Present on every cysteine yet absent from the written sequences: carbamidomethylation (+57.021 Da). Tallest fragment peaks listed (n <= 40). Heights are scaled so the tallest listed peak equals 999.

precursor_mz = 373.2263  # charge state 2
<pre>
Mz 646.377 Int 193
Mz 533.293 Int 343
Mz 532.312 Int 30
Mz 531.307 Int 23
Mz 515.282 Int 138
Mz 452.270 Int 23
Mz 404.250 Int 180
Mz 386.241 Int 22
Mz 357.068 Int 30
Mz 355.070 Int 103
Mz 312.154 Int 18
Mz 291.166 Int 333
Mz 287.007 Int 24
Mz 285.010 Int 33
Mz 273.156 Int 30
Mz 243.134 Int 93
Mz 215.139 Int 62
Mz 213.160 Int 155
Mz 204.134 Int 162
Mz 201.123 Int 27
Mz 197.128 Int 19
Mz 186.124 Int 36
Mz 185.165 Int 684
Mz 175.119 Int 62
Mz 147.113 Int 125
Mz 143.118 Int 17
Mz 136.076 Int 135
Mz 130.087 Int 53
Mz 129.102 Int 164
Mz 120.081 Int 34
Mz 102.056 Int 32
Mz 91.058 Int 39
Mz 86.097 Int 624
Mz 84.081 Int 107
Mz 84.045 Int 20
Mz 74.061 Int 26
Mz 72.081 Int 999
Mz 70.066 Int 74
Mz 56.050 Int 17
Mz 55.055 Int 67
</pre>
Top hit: VLELSGK
Posterior probability: 99%
Formula: C33H60N8O11; Theoretical neutral mass: 744.4382 Da; Precursor error: -0.1 ppm; Bonds covered: 6 of 6; Protein: Putative membrane protein (PBR_0103, D8E0Q3); Position in protein: 603-609; Observed mass: 744.438 Da; Residues whose order the peaks leave open: none
Peaks accounted for:
m/z 72.081: immonium V
m/z 84.045: immonium E-H2O
m/z 84.081: immonium K-NH3
m/z 86.097: immonium L/I
m/z 102.056: immonium E
m/z 129.102: y1-H2O
m/z 130.087: y1-NH3
m/z 147.113: y1
m/z 185.165: a2
m/z 186.124: y2-H2O
m/z 201.123: int(LS)
m/z 204.134: y2
m/z 213.160: b2
m/z 215.139: int(LE-CO)
m/z 243.134: int(LE)
m/z 273.156: y3-H2O
m/z 291.166: y3
m/z 386.241: y4-H2O
m/z 404.250: y4
m/z 515.282: y5-H2O
m/z 533.293: y5
m/z 646.377: y6

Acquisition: The sample was taken from Segatella baroniae B14. Prevotella bryantii B14 was grown anaerobically with or without monensin (ethanol vehicle control) and sampled over 72 h for label-free proteomics. The design compares monensin-treated and control cultures across time points, with triplicate cultures. Recorded for this sample: strain: B14; material: cells; medium: M2-B. The digest was prepared with trypsin. Acquired on Q Exactive HF with HCD.